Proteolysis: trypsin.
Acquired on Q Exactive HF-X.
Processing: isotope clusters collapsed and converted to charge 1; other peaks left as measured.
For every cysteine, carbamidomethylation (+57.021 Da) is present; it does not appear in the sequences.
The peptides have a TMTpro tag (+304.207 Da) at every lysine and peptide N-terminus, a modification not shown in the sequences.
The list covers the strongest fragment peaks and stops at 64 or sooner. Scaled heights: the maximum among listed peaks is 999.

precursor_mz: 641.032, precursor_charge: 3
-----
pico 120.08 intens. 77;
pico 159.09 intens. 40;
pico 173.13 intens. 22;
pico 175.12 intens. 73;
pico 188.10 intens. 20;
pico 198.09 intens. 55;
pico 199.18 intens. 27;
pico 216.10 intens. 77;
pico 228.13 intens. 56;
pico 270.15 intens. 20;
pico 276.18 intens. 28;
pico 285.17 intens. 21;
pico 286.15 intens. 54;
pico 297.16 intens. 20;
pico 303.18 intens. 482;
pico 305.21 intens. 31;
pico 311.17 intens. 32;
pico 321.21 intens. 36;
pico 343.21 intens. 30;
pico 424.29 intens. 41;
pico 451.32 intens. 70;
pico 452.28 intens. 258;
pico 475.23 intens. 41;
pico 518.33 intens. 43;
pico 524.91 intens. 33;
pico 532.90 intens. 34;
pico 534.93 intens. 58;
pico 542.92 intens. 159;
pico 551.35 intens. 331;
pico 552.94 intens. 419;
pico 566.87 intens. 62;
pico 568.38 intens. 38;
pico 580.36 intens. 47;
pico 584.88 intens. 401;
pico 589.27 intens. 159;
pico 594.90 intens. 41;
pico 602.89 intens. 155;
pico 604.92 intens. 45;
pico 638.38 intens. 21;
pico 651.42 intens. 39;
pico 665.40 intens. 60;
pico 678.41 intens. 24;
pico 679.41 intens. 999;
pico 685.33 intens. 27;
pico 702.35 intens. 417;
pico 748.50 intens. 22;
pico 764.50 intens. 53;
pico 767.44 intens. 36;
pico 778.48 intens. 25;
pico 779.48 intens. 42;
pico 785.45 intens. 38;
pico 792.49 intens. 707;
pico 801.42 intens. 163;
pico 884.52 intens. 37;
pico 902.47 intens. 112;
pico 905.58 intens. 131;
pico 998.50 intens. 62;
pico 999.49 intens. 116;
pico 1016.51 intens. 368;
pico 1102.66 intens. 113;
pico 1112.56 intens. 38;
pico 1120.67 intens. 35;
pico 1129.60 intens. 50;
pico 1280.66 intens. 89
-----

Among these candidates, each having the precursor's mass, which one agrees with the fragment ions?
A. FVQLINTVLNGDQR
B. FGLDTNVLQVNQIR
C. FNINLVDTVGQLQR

A (FVQLINTVLNGDQR). b and y ions that find a matching peak: 15 for A, 2 for B and 4 for C.

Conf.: 99%
Marked peaks: 679.41 (b3), 792.49 (b4), 303.18 (y2), 702.35 (y6), 1016.51 (y9), 551.35 (b2), 452.28 (b1), 801.42 (y7), 589.27 (y5), 905.58 (b5), 999.49 (y9-NH3), 1102.66 (b7-H2O), 902.47 (y8), 216.10 (int(NT)), 120.08 (imm(F)), 175.12 (y1), 998.50 (y9-H2O), 228.13 (int(VQ)), 198.09 (int(NT-H2O)), 286.15 (y2-NH3), 764.50 (a4), 1129.60 (y10), 475.23 (y4), 424.29 (a1), 651.42 (a3), 1112.56 (y10-NH3), 1120.67 (b7), 305.21 (tag ion), 685.33 (y6-NH3), 285.17 (y2-H2O), 188.10 (int(NT-CO))